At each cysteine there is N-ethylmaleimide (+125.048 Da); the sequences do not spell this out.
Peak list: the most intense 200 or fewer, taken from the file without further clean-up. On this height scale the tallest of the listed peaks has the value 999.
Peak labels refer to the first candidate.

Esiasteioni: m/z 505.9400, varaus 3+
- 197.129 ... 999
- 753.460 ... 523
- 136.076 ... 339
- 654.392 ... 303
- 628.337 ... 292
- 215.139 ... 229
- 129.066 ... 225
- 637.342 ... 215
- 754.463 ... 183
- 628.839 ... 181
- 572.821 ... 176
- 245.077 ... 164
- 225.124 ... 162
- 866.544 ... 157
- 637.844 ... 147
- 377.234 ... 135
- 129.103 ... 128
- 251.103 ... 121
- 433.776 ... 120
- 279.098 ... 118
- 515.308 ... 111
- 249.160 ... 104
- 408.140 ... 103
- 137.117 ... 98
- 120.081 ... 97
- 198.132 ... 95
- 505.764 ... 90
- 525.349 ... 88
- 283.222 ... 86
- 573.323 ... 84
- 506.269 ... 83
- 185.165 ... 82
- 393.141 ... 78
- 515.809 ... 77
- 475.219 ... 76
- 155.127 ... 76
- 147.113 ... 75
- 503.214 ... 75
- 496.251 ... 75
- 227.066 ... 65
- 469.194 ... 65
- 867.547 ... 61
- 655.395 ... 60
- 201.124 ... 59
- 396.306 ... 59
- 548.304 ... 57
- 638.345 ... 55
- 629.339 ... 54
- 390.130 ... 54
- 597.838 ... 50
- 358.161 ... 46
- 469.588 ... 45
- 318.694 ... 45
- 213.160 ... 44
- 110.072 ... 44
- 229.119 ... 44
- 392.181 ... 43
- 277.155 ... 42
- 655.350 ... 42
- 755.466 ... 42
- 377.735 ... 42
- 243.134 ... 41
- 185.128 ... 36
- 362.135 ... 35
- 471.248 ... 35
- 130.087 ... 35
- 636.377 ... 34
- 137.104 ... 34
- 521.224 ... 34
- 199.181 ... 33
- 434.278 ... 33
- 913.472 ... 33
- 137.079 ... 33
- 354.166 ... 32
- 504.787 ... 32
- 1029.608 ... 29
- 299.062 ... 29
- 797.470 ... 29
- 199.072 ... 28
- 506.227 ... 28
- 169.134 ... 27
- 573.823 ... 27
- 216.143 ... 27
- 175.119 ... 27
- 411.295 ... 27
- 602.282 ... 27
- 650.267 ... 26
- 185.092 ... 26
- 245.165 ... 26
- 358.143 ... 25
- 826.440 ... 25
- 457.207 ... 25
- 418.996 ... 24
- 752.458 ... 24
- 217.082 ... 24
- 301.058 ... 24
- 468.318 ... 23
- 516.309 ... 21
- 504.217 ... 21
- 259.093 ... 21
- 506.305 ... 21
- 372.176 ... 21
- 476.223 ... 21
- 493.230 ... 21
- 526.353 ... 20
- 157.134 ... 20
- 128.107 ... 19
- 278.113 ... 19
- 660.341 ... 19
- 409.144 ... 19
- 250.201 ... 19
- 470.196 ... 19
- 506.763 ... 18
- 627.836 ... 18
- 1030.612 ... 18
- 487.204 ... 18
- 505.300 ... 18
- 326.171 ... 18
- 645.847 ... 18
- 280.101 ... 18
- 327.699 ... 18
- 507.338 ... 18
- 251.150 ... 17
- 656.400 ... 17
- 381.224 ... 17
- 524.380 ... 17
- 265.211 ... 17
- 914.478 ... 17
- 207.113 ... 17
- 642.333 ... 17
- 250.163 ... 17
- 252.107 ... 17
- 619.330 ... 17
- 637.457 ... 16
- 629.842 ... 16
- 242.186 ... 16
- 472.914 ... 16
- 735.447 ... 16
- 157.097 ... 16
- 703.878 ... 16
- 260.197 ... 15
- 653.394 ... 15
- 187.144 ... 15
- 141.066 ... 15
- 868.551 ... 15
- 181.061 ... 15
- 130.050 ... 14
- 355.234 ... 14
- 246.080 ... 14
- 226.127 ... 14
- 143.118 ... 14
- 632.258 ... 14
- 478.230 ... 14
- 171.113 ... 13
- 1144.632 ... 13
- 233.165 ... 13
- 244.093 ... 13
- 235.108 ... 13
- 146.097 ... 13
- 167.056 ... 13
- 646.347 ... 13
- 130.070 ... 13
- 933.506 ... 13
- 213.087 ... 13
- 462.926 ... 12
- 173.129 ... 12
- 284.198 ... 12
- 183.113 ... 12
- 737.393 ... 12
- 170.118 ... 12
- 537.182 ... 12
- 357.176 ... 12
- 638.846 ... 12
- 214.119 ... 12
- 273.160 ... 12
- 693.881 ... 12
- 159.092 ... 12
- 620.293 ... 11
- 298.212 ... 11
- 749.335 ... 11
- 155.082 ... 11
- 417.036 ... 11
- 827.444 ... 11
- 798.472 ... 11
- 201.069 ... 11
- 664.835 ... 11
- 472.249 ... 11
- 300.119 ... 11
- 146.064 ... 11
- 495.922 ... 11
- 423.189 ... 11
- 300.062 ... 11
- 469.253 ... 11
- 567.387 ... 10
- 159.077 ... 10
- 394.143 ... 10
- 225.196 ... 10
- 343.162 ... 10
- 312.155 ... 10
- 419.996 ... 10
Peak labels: y1 +R[Label:13C(6)15N(4)] 185.128; y2 +L 298.212; y3 +L 411.295; y4 +L 524.380; y6 +DN 753.460; y6 2+ 377.234; y7 +L 866.544; y7 2+ 433.776; y8 +Y 1029.608; y8 2+ 515.308; y9 +D 1144.632; y9 2+ 572.821; y10 2+ +E 637.342; y11 2+ +L 693.881; y11 3+ 462.926; b2 +EL 243.134; b3 +E 372.176; b4 +D 487.204; b5 +Y 650.267; y6-H2O 735.447; y10-H2O 2+ 628.337; b2-H2O 225.124; b3-H2O 354.166; b4-H2O 469.194; b5-H2O 632.258; a2 215.139; int. LDN 343.162; int. LED 358.161; int. EDY-H2O 390.130; int. EDY 408.140; int. YLDN 506.227; Imm-Y 136.076; Imm-Y M+1 137.079; a2 M+1 216.143; b2-H2O M+1 226.127; y6 2+ M+1 377.735; int. EDY M+1 409.144; y7 2+ M+1 434.278; b4-H2O M+1 470.196; y8 2+ M+1 515.809; y8 2+ M+2 516.309; y9 2+ M+1 573.323; y9 2+ M+2 573.823; y10-H2O 2+ M+1 628.839; y10-H2O 2+ M+2 629.339; y10-H2O 2+ M+3 629.842; y10 2+ M+1 637.844; y10 2+ M+2 638.345; y10 2+ M+3 638.846; y6 M+1 754.463; y6 M+2 755.466; y7 M+1 867.547; y7 M+2 868.551; y8 M+1 1030.612
Putative peptide: ELEDYLDNLLLR[Label:13C(6)15N(4)] - highly likely
Elemental formula: C61[13C]6H108N12[15N]4O23
Mass error: +8.3 ppm
Share of listed intensity explained: 42%
Cleavages seen: 10 of 11
Protein match: Rab11 interacting protein, isoform A (Rip11, Q9VWS3)
Position in protein: 782-793
Taxon: Drosophila melanogaster
Order not shown by the fragments: D7-N8

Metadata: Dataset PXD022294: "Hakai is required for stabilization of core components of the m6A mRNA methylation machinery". Sample: Drosophila melanogaster. Recorded for this sample: strain: S2R+; material: cells; silac mix: Hakai knockdown (heavy) vs lacZ control knockdown (light), forward. Proteins were cut into peptides with trypsin. Spectra were acquired by HCD fragmentation; the instrument was Q Exactive Plus.